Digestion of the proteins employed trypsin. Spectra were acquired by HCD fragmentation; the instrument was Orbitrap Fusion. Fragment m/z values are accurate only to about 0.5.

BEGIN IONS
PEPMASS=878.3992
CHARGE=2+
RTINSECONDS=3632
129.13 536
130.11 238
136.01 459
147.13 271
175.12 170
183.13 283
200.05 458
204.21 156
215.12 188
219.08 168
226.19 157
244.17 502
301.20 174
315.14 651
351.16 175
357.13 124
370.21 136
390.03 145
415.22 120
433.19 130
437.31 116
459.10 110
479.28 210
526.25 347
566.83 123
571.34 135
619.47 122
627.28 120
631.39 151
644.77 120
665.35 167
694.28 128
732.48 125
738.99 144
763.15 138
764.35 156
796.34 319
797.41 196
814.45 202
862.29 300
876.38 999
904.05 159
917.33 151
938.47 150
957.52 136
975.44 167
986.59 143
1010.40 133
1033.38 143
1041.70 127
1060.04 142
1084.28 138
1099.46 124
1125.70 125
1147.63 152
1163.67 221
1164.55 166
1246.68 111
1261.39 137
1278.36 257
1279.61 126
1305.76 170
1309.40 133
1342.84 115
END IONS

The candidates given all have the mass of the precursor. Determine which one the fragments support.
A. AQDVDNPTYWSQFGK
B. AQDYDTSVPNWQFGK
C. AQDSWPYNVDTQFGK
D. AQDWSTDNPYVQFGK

Option B. Matching the b and y ions to the spectrum gives 7 for A, 12 for B, 6 for C and 6 for D.

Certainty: 99%
Interpreted peaks:
ion	m/z
y1-H2O	129.13
imm Y	136.01
y1	147.13
b2-NH3	183.13
b2	200.05
y2	204.21
b3	315.14
y3	351.16
y4	479.28
y5	665.35
b6	694.28
b7-NH3	764.35
b8-H2O	862.29
y7	876.38
y8-H2O	957.52
y8	975.44
y10	1163.67
y10 isotope	1164.55